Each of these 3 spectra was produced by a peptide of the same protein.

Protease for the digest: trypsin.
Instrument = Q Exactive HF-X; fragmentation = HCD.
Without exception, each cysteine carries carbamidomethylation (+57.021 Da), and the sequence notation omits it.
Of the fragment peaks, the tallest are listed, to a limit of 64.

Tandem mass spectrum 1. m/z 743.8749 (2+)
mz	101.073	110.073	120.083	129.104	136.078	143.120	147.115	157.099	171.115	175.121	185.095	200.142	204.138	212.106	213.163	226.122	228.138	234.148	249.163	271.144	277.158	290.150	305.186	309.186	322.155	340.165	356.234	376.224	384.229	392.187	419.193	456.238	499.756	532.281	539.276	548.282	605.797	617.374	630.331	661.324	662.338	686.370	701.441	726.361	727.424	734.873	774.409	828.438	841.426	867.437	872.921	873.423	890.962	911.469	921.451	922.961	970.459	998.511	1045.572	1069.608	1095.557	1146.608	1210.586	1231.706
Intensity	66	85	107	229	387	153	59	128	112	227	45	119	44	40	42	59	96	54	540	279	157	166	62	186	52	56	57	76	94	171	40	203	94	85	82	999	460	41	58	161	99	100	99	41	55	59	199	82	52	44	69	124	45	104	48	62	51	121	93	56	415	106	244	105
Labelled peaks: y_1 175.121 | y_2 290.150 | y_3 419.193 | y_4 532.281 | y_5 661.324 | y_6 774.409 | y_7 911.469 | y_7++ 456.238 | y_8 998.511 | y_8++ 499.756 | y_9 1095.557 | y_9++ 548.282 | y_10 1210.586 | y_10++ 605.797 | y_11++ 662.338 | b_2 277.158 | b_3 392.187 | y_9-H2O++ 539.276 | a_2 249.163 | prec-H2O++ 734.873 | internal PS-CO 157.099 | internal PS 185.095 | internal PSH 322.155 | immonium H 110.073 | immonium Y 136.078
Suggested sequence: YIDPSHLELEDR (almost certain, 99%)

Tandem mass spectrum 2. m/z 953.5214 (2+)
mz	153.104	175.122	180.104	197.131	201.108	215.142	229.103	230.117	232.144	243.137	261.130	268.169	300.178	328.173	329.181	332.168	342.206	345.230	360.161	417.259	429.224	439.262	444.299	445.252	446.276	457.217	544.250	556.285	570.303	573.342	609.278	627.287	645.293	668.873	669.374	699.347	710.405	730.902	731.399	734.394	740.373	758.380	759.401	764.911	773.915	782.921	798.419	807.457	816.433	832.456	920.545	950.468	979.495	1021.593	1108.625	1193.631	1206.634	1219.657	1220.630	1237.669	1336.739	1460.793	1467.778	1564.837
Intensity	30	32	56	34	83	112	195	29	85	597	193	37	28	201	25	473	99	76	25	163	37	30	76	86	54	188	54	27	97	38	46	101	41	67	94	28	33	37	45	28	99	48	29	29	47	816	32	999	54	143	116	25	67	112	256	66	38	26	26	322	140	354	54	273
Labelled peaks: y_1 175.122 | y_2 232.144 | y_3 345.230 | y_4 444.299 | y_5 573.342 | y_6 710.405 | y_7 807.457 | y_8 920.545 | y_9 1021.593 | y_10 1108.625 | y_11 1237.669 | y_12 1336.739 | y_12++ 668.873 | y_13 1467.778 | y_13++ 734.394 | y_14 1564.837 | y_14++ 782.921 | y_15++ 832.456 | b_2 243.137 | b_3 342.206 | b_4 439.262 | b_5 570.303 | b_6 669.374 | b_7 798.419 | y_11-H2O 1219.657 | y_14-H2O++ 773.915 | a_2 215.142 | internal VP 197.131 | internal PM-CO 201.108 | internal PM 229.103 | internal VPM 328.173 | internal MVE 360.161 | internal EVPM 457.217 | internal PMVES 544.250
Suggested sequence: IEVPMVESTIPHEVIGR (almost certain, 99%)

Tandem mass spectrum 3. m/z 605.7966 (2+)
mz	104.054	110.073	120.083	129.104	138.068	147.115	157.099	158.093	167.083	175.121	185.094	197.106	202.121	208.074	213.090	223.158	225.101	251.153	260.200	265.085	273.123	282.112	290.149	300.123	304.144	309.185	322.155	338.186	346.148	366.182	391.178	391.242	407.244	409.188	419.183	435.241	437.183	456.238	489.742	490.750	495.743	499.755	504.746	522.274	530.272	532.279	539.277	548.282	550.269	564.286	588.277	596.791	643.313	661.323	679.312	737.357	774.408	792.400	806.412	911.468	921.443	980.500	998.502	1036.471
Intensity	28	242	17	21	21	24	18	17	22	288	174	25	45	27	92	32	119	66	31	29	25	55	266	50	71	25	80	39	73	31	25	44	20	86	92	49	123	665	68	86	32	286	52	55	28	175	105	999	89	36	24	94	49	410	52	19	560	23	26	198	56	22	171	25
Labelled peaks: y_1 175.121 | y_2 290.149 | y_4 532.279 | y_5 661.323 | y_6 774.408 | y_7 911.468 | y_7++ 456.238 | y_8 998.502 | y_8++ 499.755 | y_9++ 548.282 | b_2 213.090 | b_3 300.123 | b_4 437.183 | b_5 550.269 | b_6 679.312 | b_7 792.400 | b_8 921.443 | b_9 1036.471 | y_1-NH3 158.093 | y_2-NH3 273.123 | y_5-H2O 643.313 | y_8-H2O 980.500 | y_8-H2O++ 490.750 | y_9-H2O++ 539.277 | b_3-H2O 282.112 | a_2 185.094 | a_4 409.188 | a_5 522.274 | prec-H2O++ 596.791 | internal SH-CO 197.106 | internal HL-CO 223.158 | internal SH 225.101 | internal HL 251.153 | internal PSH-H2O 304.144 | internal PSH 322.155 | internal SHL 338.186 | internal PSHL 435.241 | internal PSHLE 564.286 | immonium H 110.073
Suggested sequence: DPSHLELEDR (almost certain, 99%)

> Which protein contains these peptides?
Small ribosomal subunit protein uS5 (rpsE, A0AAW9JV27, Carnobacterium maltaromaticum).

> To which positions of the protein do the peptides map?
YIDPSHLELEDR (3-14), DPSHLELEDR (5-14), IEVPMVESTIPHEVIGR (72-88).

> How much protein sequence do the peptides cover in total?
29 of 166 amino acid residues (17%).